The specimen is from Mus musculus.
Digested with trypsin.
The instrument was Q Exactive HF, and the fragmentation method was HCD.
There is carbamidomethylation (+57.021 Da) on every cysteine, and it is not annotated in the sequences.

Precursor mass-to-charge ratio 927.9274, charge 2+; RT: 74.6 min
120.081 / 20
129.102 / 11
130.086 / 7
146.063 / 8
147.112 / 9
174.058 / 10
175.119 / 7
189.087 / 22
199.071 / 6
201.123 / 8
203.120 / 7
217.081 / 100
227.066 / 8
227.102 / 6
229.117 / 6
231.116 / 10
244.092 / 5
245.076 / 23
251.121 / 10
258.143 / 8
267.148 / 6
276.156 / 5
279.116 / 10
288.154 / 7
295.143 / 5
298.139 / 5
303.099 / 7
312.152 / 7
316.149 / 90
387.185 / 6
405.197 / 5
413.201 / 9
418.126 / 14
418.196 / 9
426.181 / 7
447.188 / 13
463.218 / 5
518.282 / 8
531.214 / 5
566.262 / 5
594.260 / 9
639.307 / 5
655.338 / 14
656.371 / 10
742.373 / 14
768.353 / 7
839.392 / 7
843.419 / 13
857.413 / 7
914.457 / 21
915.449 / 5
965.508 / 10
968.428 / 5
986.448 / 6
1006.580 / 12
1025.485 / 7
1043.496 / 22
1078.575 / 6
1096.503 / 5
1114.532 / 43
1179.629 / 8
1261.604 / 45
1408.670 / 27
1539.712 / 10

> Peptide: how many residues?
Peptide length = 16 residues.

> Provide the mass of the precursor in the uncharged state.
1853.840 Da, i.e. (m/z − 1.00728) × 2.

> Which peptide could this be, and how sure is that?
SEVMFFAEATSHLEEK
Confidence: very strong
Lower-ranked matches: none close

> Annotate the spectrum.
147.112 (y1) | 276.156 (y2) | 405.197 (y3) | 518.282 (y4) | 655.338 (y5) | 742.373 (y6) | 843.419 (y7) | 914.457 (y8) | 1043.496 (y9) | 1114.532 (y10) | 1261.604 (y11) | 1408.670 (y12) | 1539.712 (y13) | 217.081 (b2) | 316.149 (b3) | 447.188 (b4) | 594.260 (b5) | 129.102 (y1-18) | 130.086 (y1-17) | 258.143 (y2-18) | 387.185 (y3-18) | 1025.485 (y9-18) | 199.071 (b2-18) | 298.139 (b3-18) | 189.087 (a2) | 288.154 (a3) | 566.262 (a5) | 201.123 (EV-28 internal) | 203.120 (VM-28 internal) | 229.117 (EV internal) | 231.116 (VM internal) | 251.121 (MF-28 internal) | 267.148 (FF-28 internal) | 279.116 (MF internal) | 295.143 (FF internal) | 426.181 (MFF internal) | 120.081 (F immonium)

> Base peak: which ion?
The annotation at m/z 217.081 is b2, which stands for the first 2 residues (SE), charge 1+.

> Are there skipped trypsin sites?
None.